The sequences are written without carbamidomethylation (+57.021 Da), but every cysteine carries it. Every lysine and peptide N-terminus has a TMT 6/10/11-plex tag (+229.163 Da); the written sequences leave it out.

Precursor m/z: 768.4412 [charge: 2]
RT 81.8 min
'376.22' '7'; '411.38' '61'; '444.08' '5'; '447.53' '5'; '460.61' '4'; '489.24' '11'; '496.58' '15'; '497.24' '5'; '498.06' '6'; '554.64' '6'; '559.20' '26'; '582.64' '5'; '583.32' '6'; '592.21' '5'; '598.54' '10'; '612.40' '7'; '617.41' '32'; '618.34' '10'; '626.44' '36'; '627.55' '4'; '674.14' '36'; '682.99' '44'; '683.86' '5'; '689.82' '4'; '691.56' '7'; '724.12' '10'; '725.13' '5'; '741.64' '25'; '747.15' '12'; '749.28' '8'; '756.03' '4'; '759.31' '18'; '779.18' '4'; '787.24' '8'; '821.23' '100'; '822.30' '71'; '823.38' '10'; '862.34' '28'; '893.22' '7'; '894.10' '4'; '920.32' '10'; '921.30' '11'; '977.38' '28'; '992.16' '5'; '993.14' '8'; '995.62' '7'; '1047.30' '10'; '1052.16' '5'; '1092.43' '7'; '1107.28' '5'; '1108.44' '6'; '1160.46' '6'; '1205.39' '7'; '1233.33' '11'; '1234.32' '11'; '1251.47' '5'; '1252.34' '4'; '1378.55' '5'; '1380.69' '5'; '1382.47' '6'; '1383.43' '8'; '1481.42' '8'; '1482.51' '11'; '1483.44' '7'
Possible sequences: {"TIDDIMELK": "firm"}
PTMs: only the fixed ones; Formula: C62[13C]8H120N12[15N]2O21S; Theoretical neutral mass: 1534.8682 Da; Backbone bonds with an ion: 7 of 8; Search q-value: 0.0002; Protein's organism: Mus musculus; Precursor neutral mass: 1534.868 Da; Order not shown by the fragments: M6-E7
Identified fragments:
b4: 674.14
y5: 862.34
y6: 977.38
b3: 559.20
y2: 489.24
b7: 1047.30
y4: 749.28
b5: 787.24
y7: 1092.43
y1: 376.22
y8: 1205.39
b8: 1160.46
b2: 444.08

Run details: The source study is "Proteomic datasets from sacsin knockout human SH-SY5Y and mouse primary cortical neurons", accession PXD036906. Taxonomy: Mus musculus. The peptides come from proteins digested with trypsin. Ion dissociation was performed by CID. MS2 resolution: low (0.5 m/z tolerance).